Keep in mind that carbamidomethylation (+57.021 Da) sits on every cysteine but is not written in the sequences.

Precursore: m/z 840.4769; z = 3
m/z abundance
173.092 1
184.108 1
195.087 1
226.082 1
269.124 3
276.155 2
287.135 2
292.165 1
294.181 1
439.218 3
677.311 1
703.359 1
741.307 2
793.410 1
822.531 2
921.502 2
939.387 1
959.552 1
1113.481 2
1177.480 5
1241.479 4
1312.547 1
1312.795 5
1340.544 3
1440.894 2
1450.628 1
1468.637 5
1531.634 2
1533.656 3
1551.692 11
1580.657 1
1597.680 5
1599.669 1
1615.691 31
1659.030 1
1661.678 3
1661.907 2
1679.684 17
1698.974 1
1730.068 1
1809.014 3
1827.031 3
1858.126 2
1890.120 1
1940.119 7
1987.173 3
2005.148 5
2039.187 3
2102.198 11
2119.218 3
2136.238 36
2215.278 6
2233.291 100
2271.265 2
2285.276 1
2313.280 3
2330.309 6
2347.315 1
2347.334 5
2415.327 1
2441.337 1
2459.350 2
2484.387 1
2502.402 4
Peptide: ATNPPVIQEEKPKKKKKAQEDL - high
Modifications: none
Chemical formula: C111H191N31O35
Precursor error: -1.2 ppm
Intensity explained: 54%
From protein: Protein disulfide-isomerase A3 (PDIA3, P30101)
Species: Homo sapiens
Precursor neutral mass: 2518.409 Da
Order taken from the database: A1-T2, P12-K14, K17-L22
Assigned peaks:
y19	2233.291
y18	2136.238
y16	1940.119
y20-17	2330.309
y19-18	2215.278
y20	2347.334
y11	1312.795
y15-18	1809.014
b3-18	269.124
y18-17	2119.218
y15	1827.031
y17	2039.187
y12	1440.894
b3	287.135
y8	959.552
y14	1698.974
y6	703.359
b2	173.092
internal PPV	294.181

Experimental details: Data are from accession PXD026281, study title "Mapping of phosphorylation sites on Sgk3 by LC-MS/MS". The sample under study is from Homo sapiens. Experimental condition: strain: HEK 293T cells (expression host); material: purified recombinant Sgk3 protein; extract: GluC digest. Proteins were cut into peptides with Glu-C. Mass spectrometer used: Q Exactive. Fragment peaks have been charge-reduced to 1+ wherever their charge could be determined.